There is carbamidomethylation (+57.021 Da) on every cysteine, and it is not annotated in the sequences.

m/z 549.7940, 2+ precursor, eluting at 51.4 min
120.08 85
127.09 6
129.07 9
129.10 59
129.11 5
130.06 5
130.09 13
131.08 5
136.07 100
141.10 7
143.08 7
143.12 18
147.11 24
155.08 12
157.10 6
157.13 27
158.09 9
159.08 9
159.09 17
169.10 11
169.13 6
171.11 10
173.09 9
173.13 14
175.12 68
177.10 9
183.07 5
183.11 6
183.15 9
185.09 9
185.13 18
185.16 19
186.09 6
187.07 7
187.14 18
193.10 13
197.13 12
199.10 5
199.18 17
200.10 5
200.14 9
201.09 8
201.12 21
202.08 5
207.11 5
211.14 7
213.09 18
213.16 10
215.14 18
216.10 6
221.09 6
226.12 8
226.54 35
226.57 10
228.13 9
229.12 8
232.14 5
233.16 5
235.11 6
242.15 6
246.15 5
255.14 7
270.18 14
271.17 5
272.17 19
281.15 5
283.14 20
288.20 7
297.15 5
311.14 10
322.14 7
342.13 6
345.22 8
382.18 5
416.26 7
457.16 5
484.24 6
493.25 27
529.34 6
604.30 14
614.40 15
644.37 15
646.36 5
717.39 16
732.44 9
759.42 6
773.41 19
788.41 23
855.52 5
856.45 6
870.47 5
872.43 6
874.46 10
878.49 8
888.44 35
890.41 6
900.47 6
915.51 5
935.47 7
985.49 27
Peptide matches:
  IPDEDLAGLR: near certain
Elemental formula: C47H79N13O17
Error: +1.6 ppm
Intensity explained: 20%
Backbone bonds with an ion: 9 of 9
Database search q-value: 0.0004
Stretches of unproven order: none
Ion assignments: 175.12 -> y1, 288.20 -> y2, 345.22 -> y3, 416.26 -> y4, 529.34 -> y5, 644.37 -> y6, 773.41 -> y7, 888.44 -> y8, 985.49 -> y9, 493.25 -> y9++, 211.14 -> b2, 158.09 -> y1-NH3, 271.17 -> y2-NH3, 484.24 -> y9-H2O++, 183.15 -> a2, 129.11 -> R immonium

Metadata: The sample: material: tomb wall material. The protein sample was treated with trypsin for digestion. Note that the instrument was Orbitrap Exploris 480.